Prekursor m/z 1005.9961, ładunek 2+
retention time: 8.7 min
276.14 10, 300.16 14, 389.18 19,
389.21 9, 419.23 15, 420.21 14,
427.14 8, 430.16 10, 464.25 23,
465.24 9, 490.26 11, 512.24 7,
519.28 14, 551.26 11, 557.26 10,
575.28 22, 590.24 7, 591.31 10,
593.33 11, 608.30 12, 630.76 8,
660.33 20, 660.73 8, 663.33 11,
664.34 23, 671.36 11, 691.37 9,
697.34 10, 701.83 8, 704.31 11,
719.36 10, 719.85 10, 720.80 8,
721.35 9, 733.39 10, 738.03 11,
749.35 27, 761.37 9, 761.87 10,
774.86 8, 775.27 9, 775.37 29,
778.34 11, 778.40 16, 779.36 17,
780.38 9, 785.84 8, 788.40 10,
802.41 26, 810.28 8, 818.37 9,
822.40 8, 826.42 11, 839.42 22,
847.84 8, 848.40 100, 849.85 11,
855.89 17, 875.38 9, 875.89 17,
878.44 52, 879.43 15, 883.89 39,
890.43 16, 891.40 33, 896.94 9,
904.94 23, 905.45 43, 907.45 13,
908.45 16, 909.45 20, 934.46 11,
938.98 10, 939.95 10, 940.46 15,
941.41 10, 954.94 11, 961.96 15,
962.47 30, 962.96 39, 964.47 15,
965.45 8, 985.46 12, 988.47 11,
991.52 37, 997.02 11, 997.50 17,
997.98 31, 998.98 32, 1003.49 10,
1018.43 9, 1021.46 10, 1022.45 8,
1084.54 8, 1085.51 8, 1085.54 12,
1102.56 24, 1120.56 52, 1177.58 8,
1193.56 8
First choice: no confident match
Neutral mass: 2009.978 Da

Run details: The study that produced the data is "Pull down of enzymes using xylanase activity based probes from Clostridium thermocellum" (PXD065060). The sample derives from Acetivibrio thermocellus DSM 2360. Digestion: trypsin. MS/MS acquired on timsTOF HT.